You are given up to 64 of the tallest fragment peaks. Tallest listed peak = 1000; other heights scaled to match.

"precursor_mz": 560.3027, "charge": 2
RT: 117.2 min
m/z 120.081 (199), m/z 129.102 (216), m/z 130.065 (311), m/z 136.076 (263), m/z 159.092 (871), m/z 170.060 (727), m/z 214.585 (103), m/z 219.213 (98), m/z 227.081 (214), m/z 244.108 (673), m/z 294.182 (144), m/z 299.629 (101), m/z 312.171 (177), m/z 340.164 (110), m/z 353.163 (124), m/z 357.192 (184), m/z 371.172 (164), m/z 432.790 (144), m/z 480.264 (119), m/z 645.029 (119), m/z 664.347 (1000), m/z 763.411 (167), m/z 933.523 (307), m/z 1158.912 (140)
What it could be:
1) WGLVPSWFK, 99%
Elemental formula: C58H78N12O11
Calculated monoisotopic mass: 1118.5913 Da
Precursor mass error: -0.4 ppm
Matched intensity: 62%
Cleavages seen: 6 of 8
From protein: Abasic site processing protein HMCES (HMCES, Q96FZ2)
Protein positions: 75-83
Protein's organism: Homo sapiens
Neutral mass: 1118.591 Da
Assignments: 294.182 -> y2, 480.264 -> y3, 664.347 -> y5, 763.411 -> y6, 933.523 -> y8, 244.108 -> b2, 357.192 -> b3, 129.102 -> y1-H2O, 353.163 -> PSW-H2O internal, 371.172 -> PSW internal, 120.081 -> imm(F), 159.092 -> imm(W)

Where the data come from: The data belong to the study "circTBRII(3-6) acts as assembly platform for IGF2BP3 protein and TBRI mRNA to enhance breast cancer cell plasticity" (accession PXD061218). The biological source of the sample is Homo sapiens. The sample: strain: MDA-MB-231; material: cell lysate; extract: RNA pull-down with biotinylated antisense probe, on-bead tryptic digest. The digest was prepared with trypsin. Instrument: Orbitrap Exploris 480, HCD.